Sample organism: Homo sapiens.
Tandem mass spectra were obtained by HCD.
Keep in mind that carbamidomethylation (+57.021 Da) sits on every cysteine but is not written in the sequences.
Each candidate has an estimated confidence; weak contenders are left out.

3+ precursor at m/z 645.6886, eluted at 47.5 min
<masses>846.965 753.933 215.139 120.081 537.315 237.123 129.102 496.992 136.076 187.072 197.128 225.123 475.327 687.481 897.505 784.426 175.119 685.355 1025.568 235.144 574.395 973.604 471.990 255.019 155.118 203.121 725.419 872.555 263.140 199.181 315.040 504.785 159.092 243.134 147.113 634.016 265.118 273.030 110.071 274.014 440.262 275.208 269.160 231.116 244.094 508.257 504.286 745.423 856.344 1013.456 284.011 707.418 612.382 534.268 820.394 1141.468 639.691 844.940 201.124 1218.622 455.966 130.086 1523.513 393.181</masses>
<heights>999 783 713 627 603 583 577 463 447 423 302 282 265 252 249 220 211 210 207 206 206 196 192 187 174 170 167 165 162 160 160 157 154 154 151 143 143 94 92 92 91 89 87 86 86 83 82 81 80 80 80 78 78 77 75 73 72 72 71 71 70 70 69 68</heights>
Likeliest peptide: ELGEGPEHLTGQLVSLKK
How sure: 0.99
PTMs: none | Calculated mass: 1934.0473 Da | Share of listed intensity explained: 40% | Cleavages seen: 11 of 17 | From protein: KICSTOR complex protein ITFG2 (ITFG2, Q969R8) | Organism: Homo sapiens | Observed mass: 1934.044 Da
Peaks accounted for:
846.97 y16 2+
753.93 y14 2+
215.14 a2
129.10 y1-H2O
225.12 b2-H2O
475.33 y4
687.48 y6
574.40 y5
973.60 y9
725.42 y13 2+
872.56 y8
243.13 b2
147.11 y1
110.07 immonium H
275.21 y2
244.09 int GEG
745.42 y14-NH3 2+
612.38 y11 2+
639.69 precursor-H2O 3+
130.09 y1-NH3